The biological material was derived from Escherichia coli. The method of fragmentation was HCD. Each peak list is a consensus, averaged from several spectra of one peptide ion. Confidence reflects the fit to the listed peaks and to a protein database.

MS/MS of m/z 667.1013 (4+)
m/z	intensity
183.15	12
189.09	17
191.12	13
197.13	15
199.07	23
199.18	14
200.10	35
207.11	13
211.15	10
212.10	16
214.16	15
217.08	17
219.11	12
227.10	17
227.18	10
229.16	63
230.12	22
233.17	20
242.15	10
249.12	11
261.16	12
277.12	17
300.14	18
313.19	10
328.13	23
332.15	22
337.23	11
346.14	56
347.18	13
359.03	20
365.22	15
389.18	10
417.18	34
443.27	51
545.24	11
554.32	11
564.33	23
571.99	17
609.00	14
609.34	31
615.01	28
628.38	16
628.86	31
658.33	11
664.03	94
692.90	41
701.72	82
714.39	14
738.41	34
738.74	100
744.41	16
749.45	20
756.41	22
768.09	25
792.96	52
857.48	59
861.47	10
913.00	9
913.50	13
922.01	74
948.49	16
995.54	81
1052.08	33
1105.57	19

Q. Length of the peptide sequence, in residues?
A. The peptide is 23 residues long.

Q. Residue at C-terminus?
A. That is arginine (R).

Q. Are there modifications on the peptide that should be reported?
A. No, none.

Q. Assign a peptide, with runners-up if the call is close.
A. ESFAQLFEESLKEIETRPGSIVR 99%

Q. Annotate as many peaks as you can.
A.
* 628.38 = y6
* 443.27 = y8^2+
* 564.33 = y10^2+
* 628.86 = y11^2+
* 692.90 = y12^2+
* 749.45 = y13^2+
* 792.96 = y14^2+
* 857.48 = y15^2+
* 571.99 = y15^3+
* 922.01 = y16^2+
* 615.01 = y16^3+
* 995.54 = y17^2+
* 664.03 = y17^3+
* 1052.08 = y18^2+
* 701.72 = y18^3+
* 744.41 = y19^3+
* 768.09 = y20^3+
* 217.08 = b2
* 913.00 = y16-H2O^2+
* 913.50 = y16-NH3^2+
* 199.07 = b2-H2O
* 346.14 = b3-H2O
* 417.18 = b4-H2O
* 545.24 = b5-H2O
* 189.09 = a2
* 191.12 = FA-CO internal
* 200.10 = AQ internal
* 214.16 = QL-CO internal
* 219.11 = FA internal
* 233.17 = LF-CO internal
* 242.15 = QL internal
* 249.12 = FE-CO internal
* 261.16 = LF internal
* 277.12 = FE internal
* 313.19 = AQL internal
* 347.18 = FAQ internal

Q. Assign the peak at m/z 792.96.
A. Identity of m/z 792.96: y14^2+ - the last 14 residues (SLKEIETRPGSIVR), charge 2+.

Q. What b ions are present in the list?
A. b2.

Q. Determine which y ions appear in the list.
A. y6, y8, y10, y11, y12, y13, y14, y15, y16, y17, y18, y19 and y20.